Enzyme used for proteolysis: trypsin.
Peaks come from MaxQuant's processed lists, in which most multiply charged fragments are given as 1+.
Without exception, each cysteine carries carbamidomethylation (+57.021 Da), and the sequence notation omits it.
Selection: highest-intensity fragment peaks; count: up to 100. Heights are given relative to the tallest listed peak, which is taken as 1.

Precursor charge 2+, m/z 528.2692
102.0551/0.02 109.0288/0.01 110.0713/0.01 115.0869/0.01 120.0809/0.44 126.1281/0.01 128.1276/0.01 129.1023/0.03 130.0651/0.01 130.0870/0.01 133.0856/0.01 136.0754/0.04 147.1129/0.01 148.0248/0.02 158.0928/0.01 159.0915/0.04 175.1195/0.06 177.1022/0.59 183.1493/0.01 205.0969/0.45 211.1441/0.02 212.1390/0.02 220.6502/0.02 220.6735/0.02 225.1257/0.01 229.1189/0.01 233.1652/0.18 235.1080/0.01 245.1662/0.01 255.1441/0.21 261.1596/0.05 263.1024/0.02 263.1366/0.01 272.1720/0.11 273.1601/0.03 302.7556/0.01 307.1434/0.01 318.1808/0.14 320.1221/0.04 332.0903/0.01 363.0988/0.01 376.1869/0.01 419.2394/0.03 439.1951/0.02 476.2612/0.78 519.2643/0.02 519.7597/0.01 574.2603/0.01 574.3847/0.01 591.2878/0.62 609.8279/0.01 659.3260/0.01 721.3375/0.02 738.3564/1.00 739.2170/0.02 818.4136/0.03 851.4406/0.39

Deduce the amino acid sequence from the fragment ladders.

The precursor, m/z 528.2692 with charge state 2+, has neutral mass 1054.524 Da.

y ladder, read from the C-terminal end, beginning with water plus a proton (19.018):
y1 175.1195: +156.1017 = R
y2 272.1720: +97.0525 = P
y3 419.2394: +147.0674 = F
y4 476.2612: +57.0218 = G
y5 591.2878: +115.0266 = D
y6 738.3564: +147.0686 = F
y7 851.4406: +113.0842 = L/I
Spacing between the final y ion and MH+: 204.09 = a gap, perhaps F + G

b ladder as read from the N-terminus, with a proton (1.007) as the base:
b2 205.0969: +204.0896 = a gap, perhaps F + G
b3 318.1808: +113.0839 = L/I

Partial sequence: [gap 204.0896]LFDGFPR. L = Leu or Ile.

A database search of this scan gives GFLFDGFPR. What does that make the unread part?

- GF: calculated 204.090, observed 204.0896
Whole peptide: calculated 1054.524 Da, measured 1054.524.

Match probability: 99%
Ion assignments:
738.3564	y6
476.2612	y4
591.2878	y5
177.1022	a2
205.0969	b2
120.0809	immonium F
851.4406	y7
255.1441	y2-NH3
233.1652	internal-FL-CO
318.1808	b3
272.1720	y2
175.1195	y1
261.1596	internal-FL
320.1221	internal-FDG
419.2394	y3
519.2643	precursor-H2O++
263.1024	internal-FD
158.0928	y1-NH3
376.1869	internal-LFD
574.2603	y5-NH3
519.7597	precursor-NH3++
235.1080	internal-FD-CO